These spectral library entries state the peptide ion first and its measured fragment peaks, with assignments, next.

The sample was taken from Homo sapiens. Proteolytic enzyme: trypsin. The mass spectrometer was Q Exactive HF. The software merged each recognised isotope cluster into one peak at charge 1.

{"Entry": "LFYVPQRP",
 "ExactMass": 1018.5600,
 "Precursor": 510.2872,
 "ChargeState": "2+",
 "data": [[147.113, 12], [156.077, 6], [173.128, 40], [175.119, 22], [183.149, 8], [191.118, 7], [197.128, 7, "int VP"], [200.139, 8], [201.123, 18], [207.113, 16], [218.083, 9], [218.118, 14], [218.140, 10], [223.155, 6], [226.119, 9, "int PQ"], [228.135, 8], [233.165, 61, "a2"], [235.108, 8], [235.143, 11], [251.150, 10], [261.159, 55, "b2"], [272.171, 6, "y2"], [276.165, 6], [283.143, 9, "int FY-CO"], [301.187, 11], [311.138, 6, "int FY"], [365.193, 10], [382.219, 12, "y3-H2O"], [400.230, 9, "y3"], [424.219, 7, "b3"], [480.255, 12, "y4-NH3"], [497.283, 100, "y4"], [579.329, 7, "y5-NH3"], [596.354, 24, "y5"], [662.353, 7], [680.369, 8], [739.354, 8], [759.414, 86, "y6"], [819.465, 10], [906.475, 14, "y7"]]}
Est. probability: 99%